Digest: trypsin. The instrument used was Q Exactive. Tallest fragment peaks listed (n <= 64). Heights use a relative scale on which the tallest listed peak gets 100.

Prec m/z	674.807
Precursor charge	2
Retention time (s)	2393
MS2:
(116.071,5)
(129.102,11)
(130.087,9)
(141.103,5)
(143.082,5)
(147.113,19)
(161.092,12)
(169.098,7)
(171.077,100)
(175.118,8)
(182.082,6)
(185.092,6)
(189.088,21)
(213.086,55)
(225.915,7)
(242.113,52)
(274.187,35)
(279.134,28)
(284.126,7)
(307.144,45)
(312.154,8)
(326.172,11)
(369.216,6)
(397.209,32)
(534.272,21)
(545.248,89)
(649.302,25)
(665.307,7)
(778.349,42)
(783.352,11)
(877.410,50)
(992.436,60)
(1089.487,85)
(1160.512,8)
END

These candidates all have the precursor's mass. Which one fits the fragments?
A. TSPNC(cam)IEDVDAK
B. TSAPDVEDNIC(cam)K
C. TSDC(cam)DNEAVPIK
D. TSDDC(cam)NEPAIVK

Candidate B. Count the b and y ions that match: 3 for A, 10 for B, 3 for C and 3 for D.

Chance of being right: 0.99
Peak assignments:
* 129.102 = y1-H2O+
* 130.087 = y1-NH3+
* 141.103 = internal-AP-CO
* 147.113 = y1+
* 161.092 = a2+
* 169.098 = internal-AP
* 171.077 = b2-H2O+
* 185.092 = internal-PD-CO
* 189.088 = b2+
* 213.086 = internal-PD
* 242.113 = b3-H2O+
* 284.126 = internal-APD
* 307.144 = y2+
* 312.154 = internal-PDV
* 534.272 = y4+
* 545.248 = y9++
* 649.302 = y5+
* 778.349 = y6+
* 877.410 = y7+
* 992.436 = y8+
* 1089.487 = y9+